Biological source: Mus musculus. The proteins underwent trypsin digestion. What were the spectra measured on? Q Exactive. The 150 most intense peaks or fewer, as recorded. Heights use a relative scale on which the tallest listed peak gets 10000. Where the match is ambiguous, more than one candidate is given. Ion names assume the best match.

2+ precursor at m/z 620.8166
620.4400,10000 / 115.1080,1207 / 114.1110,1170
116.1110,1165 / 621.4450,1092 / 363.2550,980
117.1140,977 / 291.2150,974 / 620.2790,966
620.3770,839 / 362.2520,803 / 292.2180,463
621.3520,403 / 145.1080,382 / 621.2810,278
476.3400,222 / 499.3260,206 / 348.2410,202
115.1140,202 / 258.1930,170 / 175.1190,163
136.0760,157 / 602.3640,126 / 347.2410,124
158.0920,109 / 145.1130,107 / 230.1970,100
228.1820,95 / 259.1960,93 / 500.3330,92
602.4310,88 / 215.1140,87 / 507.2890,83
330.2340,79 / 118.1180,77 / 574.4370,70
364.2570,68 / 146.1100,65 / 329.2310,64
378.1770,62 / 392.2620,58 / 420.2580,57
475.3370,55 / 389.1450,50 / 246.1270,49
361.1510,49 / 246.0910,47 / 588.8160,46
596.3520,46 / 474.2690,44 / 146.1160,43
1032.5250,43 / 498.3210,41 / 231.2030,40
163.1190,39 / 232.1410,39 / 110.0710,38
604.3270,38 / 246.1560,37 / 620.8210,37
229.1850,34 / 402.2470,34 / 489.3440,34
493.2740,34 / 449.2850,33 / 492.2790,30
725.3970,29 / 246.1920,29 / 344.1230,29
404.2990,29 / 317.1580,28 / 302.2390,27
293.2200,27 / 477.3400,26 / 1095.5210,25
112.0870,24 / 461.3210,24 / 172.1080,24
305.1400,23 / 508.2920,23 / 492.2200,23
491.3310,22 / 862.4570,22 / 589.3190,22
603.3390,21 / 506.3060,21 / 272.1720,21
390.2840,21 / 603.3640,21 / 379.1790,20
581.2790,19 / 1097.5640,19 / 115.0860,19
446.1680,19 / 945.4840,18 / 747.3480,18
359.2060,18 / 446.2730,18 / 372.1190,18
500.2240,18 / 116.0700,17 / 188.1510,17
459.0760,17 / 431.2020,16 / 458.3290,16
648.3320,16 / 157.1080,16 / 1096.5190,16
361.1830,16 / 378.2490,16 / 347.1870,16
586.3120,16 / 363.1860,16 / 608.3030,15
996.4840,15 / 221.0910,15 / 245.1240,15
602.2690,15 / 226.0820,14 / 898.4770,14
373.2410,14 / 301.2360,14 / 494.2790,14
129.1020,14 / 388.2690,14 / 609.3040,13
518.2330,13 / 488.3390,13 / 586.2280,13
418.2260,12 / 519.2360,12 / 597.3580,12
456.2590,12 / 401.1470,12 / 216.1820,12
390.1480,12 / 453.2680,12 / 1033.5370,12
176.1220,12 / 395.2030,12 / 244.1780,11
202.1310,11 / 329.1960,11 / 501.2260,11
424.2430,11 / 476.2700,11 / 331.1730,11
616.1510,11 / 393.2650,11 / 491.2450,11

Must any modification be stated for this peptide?
Yes. Mods: an iTRAQ 4-plex tag on the N-terminus, oxidation on M2 and an iTRAQ 4-plex tag on K8.

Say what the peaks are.
291.2150 is y1 +K[iTRAQ4plex], 362.2520 is y2 +A, 449.2850 is y3 +S, 596.3520 is y4 +F, 725.3970 is y5 +E, 862.4570 is y6 +H, 232.1410 is b1 +[iTRAQ4plex]-S, 581.2790 is b4-CH4SO, 588.8160 is prec-CH4SO^2+, 110.0710 is immonium H, 145.1080 is cleaved tag, 114.1110 is reporter ion, 115.1080 is reporter ion, 115.1140 is reporter ion, 116.1110 is reporter ion, 117.1140 is reporter ion, 118.1180 is reporter ion M+1, 146.1100 is cleaved tag M+1, 589.3190 is prec-CH4SO^2+ M+1, 597.3580 is y4 M+1

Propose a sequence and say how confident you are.
[iTRAQ4plex]-SM[Oxidation]HEFSAK[iTRAQ4plex]
Probability: 99%

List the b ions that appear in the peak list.
b1.

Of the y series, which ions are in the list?
y1, y2, y3, y4, y5 and y6.

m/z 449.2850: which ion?
m/z 449.2850 corresponds to y3, i.e. the last 3 residues (SAK), charge 1+.

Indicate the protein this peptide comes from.
Phospholipid hydroperoxide glutathione peroxidase GPX4 (Gpx4, O70325), residues 40 to 47; number of other genes with the same peptide: 1.